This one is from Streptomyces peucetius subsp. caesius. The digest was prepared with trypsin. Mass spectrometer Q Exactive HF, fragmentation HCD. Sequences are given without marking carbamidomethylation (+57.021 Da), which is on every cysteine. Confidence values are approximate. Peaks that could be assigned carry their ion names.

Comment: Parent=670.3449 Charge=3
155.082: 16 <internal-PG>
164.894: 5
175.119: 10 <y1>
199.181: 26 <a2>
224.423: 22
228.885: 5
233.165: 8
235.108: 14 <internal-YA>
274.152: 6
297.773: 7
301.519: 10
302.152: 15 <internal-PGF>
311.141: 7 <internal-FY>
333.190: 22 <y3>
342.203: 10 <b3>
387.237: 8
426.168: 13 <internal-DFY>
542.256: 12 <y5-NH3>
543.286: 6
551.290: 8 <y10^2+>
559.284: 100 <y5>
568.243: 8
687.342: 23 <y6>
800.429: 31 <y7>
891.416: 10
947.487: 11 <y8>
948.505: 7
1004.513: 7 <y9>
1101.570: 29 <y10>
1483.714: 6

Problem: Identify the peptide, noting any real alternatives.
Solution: LLDFYAANPGFIQPESAR, 99%

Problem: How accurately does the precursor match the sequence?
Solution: The calculated m/z comes out at 670.3424, for an error of +3.7 ppm.

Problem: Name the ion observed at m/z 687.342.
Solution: m/z 687.342 is assigned as y6, that is, the last 6 residues (QPESAR), charge 1+.